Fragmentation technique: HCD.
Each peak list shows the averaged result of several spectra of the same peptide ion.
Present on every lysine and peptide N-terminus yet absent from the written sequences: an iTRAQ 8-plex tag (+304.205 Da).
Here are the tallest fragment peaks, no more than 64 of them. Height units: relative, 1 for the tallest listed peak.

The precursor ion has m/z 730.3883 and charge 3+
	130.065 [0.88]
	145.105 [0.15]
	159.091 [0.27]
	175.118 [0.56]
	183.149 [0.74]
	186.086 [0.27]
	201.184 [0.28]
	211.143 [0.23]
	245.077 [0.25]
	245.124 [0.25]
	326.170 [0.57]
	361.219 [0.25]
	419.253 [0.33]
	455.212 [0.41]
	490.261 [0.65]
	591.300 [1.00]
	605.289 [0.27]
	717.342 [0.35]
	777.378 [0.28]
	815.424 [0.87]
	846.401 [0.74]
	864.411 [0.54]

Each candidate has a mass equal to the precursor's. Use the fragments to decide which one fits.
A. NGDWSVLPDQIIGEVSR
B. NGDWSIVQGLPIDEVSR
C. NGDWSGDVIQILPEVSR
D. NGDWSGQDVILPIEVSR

B, peptide NGDWSIVQGLPIDEVSR.

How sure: 99%
Peak identities:
mz,ion
591.300,b3
815.424,y7
183.149,int. LP-28
846.401,b5-18
490.261,y4
326.170,int. PID
175.118,y1
864.411,b5
455.212,int. PIDE
419.253,b1
777.378,b4
159.091,imm W
605.289,y5
186.086,int. QG
361.219,y3
245.077,int. DE
245.124,y2-17
211.143,int. LP